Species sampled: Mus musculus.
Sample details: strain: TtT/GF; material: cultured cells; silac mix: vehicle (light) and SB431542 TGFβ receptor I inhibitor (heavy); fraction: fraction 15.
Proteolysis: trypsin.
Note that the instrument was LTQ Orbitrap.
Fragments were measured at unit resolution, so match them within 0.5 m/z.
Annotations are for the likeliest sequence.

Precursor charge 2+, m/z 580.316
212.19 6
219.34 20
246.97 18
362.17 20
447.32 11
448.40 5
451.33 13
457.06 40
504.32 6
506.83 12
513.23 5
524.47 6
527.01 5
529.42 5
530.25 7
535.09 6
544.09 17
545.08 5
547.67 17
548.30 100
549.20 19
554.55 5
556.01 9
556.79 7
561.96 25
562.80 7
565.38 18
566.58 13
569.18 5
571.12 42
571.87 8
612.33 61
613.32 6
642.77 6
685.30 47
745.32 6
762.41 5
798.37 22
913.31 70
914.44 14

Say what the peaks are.
246.97 = b2 | 362.17 = b3 | 447.32 = a4 | 451.33 = y5 | 457.06 = y9++ or b4-H2O | 504.32 = b10++ | 506.83 = y10++ | 530.25 = y6-H2O | 548.30 = y6 | 549.20 = y6 M+1 | 571.12 = prec-H2O++ | 612.33 = b5 | 613.32 = b5 M+1 | 685.30 = y7 | 798.37 = y8 | 913.31 = y9 | 914.44 = y9 M+1

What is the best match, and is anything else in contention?
FVDLHPGGPSK(+6)
Probability: 0.99

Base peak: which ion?
At m/z 548.30: y6, corresponding to the last 6 residues (PGGPSK), charge 1+.

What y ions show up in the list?
y5, y6, y7, y8, y9 and y10.